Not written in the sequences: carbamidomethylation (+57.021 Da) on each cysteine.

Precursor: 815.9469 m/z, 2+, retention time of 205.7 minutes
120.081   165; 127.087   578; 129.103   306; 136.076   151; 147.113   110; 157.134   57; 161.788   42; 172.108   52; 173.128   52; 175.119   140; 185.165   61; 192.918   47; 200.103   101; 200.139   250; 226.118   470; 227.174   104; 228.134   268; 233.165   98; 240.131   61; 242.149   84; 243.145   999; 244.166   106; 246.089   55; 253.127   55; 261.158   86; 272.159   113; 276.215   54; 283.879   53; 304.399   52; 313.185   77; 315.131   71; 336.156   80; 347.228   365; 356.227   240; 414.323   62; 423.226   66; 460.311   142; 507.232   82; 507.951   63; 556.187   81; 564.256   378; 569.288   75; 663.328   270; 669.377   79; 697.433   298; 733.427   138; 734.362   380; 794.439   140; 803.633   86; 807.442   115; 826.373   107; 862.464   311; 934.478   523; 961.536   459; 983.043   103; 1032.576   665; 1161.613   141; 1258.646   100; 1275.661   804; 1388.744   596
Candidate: [Carbamyl]-AKINEAVECLLSLK (confident)
Error: +2.0 ppm
Bonds covered: 10 of 13
From protein: Bifunctional glutamate/proline--tRNA ligase (EPRS1, P07814)
Measured neutral mass: 1629.879 Da
Ions assigned: b2 at 243.145; y11 at 1275.661; y9 at 1032.576; y12 at 1388.744; b2-NH3 at 226.118; y8 at 961.536; y3 at 347.228; y7 at 862.464; y1-H2O at 129.103; int(IN) at 228.134; int(IN-CO) at 200.139; b3 at 356.227; y4 at 460.311; y10 at 1161.613; y6 at 733.427; y1 at 147.113; int(LL) at 227.174; int(NEA) at 315.131; y7-NH3²⁺ at 423.226

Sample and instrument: Source species: Homo sapiens. Sample details: strain: LoVo. Peptides were produced with trypsin as the protease. MS/MS fragmentation: HCD.